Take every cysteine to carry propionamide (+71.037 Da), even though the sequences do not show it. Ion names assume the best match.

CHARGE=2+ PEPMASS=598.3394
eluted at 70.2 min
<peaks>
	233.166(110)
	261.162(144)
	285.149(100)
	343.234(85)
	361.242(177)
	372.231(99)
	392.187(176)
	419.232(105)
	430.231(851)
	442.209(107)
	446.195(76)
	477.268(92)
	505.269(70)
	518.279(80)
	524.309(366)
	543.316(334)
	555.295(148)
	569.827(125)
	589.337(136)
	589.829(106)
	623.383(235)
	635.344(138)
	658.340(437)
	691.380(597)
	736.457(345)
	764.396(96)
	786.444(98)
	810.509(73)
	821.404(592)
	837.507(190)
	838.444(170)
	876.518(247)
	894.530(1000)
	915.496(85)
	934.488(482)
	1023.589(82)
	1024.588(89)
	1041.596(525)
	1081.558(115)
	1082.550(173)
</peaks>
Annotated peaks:
343.23,y3-H2O
361.24,y3
442.21,b5-H2O
477.27,internal-TLVY
524.31,y4
555.30,b6-H2O
569.83,y10++
589.34,precursor-H2O++
589.83,precursor-NH3++
623.38,y5
736.46,y6
837.51,y7
876.52,y8-H2O
894.53,y8
1023.59,y9-H2O
1024.59,y9-H2O isotope
1041.60,y9
Call: GPFGTLVYTIK, very high
Theoretical neutral mass: 1194.6649 Da
Intensity explained: 44%
Backbone bonds with an ion: 8 of 10
Species: Homo sapiens
Precursor neutral mass: 1194.664 Da
Cleavage: one end was not made by the enzyme

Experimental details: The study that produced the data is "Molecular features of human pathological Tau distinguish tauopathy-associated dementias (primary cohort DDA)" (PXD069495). Source organism: Homo sapiens. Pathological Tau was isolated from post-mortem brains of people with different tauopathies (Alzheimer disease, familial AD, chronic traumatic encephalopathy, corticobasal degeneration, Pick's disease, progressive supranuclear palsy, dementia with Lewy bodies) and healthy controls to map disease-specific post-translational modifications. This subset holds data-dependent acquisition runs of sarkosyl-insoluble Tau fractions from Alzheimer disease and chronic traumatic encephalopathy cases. Peptides were generated by digestion with trypsin. Mass spectrometer: timsTOF Pro.